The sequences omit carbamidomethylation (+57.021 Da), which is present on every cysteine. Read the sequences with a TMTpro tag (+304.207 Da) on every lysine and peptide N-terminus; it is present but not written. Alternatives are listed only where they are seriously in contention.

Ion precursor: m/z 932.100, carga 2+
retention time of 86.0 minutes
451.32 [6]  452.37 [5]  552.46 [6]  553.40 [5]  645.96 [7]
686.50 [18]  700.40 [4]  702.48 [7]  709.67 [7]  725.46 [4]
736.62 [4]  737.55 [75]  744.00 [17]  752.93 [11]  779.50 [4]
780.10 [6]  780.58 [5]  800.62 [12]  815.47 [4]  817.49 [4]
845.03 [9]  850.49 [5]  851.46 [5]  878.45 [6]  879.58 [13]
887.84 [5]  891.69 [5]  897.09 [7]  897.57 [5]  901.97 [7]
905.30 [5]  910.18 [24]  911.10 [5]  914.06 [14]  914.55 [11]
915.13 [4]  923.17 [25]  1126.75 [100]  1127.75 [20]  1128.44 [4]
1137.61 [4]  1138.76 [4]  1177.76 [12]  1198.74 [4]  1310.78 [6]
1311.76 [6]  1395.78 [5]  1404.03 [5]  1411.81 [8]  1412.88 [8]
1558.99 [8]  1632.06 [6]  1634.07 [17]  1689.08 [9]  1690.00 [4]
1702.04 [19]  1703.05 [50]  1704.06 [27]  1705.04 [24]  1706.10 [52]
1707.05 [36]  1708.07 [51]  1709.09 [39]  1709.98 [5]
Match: KPTLELLTLAR (prob. 0.99)
Share of listed intensity explained: 38%
Backbone bonds with an ion: 7 of 10
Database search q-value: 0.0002
Neutral mass: 1862.185 Da
Residues whose order the peaks leave open: P2-L4, L9-A10
Labelled peaks:
451.32 [6](unknown)  452.37 [5](unknown)  552.46 [6](unknown)  553.40 [5](unknown)  645.96 [7](b6++)
686.50 [18](y6)  700.40 [4](unknown)  702.48 [7](b7++)  709.67 [7](a1)  725.46 [4](unknown)
736.62 [4](unknown)  737.55 [75](b1)  744.00 [17](b8-H2O++)  752.93 [11](b8++)  779.50 [4](unknown)
780.10 [6](unknown)  780.58 [5](unknown)  800.62 [12](b9-H2O++)  815.47 [4](y7)  817.49 [4](b2-NH3)
845.03 [9](b10++)  850.49 [5](unknown)  851.46 [5](unknown)  878.45 [6](unknown)  879.58 [13](unknown)
887.84 [5](unknown)  891.69 [5](unknown)  897.09 [7](unknown)  897.57 [5](unknown)  901.97 [7](unknown)
905.30 [5](unknown)  910.18 [24](unknown)  911.10 [5](unknown)  914.06 [14](unknown)  914.55 [11](unknown)
915.13 [4](unknown)  923.17 [25](precursor-H2O++)  1126.75 [100](y10)  1127.75 [20](y10 M+1)  1128.44 [4](unknown)
1137.61 [4](unknown)  1138.76 [4](unknown)  1177.76 [12](b5)  1198.74 [4](unknown)  1310.78 [6](unknown)
1311.76 [6](unknown)  1395.78 [5](unknown)  1404.03 [5](b7)  1411.81 [8](unknown)  1412.88 [8](unknown)
1558.99 [8](unknown)  1632.06 [6](unknown)  1634.07 [17](unknown)  1689.08 [9](b10)  1690.00 [4](b10 M+1)
1702.04 [19](unknown)  1703.05 [50](unknown)  1704.06 [27](unknown)  1705.04 [24](unknown)  1706.10 [52](unknown)
1707.05 [36](unknown)  1708.07 [51](unknown)  1709.09 [39](unknown)  1709.98 [5](unknown)

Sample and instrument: Sample organism: Streptomyces formicae. The sample: material: whole-cell biomass; medium: SFM agar; time: 5 days growth. Digest: trypsin. Fragmentation was carried out by CID, with Orbitrap Eclipse as the instrument. Fragments were measured at unit resolution, so match them within 0.5 m/z.